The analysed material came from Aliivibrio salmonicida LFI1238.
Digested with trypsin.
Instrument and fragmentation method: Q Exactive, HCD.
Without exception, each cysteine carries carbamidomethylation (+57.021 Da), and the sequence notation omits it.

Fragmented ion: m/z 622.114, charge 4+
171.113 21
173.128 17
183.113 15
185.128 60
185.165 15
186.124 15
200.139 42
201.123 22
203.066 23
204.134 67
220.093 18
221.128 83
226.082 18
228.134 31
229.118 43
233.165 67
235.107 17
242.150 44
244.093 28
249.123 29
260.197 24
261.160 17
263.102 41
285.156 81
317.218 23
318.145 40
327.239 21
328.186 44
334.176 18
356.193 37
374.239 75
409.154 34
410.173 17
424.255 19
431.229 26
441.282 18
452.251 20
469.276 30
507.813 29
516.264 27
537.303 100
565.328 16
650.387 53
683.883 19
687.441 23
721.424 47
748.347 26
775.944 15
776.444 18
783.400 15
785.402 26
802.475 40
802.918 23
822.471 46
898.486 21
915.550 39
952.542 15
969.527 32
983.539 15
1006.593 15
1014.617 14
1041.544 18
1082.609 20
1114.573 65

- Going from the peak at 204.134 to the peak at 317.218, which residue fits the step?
  The residue matching the gap of 113.084 is leucine or isoleucine (L/I), residue mass 113.084.

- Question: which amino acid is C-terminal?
  It is lysine (K).

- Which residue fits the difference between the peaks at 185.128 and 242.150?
  Subtraction gives 57.022, which matches the residue mass of glycine (G) (57.021).

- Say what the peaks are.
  [(204.134, "y2+"), (317.218, "y3+"), (374.239, "y4+"), (537.303, "y5+"), (650.387, "y6+"), (721.424, "y7+"), (822.471, "y8+"), (1006.593, "y10+"), (952.542, "y18++"), (185.128, "b2+"), (242.150, "b3+"), (469.276, "b5+"), (683.883, "b13++"), (775.944, "b15++"), (186.124, "y2-H2O+"), (452.251, "b5-NH3+"), (565.328, "b6-NH3+"), (441.282, "a5+"), (228.134, "int. GIG"), (285.156, "int. GIN"), (334.176, "int. IYG"), (356.193, "int. AGIN"), (776.444, "b15++ isotope")]

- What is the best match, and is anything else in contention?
  IAGINIPDHKHAVIALTAIYGIGK - 99%

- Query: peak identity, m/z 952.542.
  m/z 952.542 is labelled y18++, which refers to the last 18 residues (PDHKHAVIALTAIYGIGK), charge 2+.

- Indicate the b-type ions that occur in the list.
  b2, b3, b5, b13 and b15.

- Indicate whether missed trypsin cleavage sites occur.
  Yes, 1; the enzyme did not cut after K10.

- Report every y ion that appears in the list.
  y2, y3, y4, y5, y6, y7, y8, y10 and y18.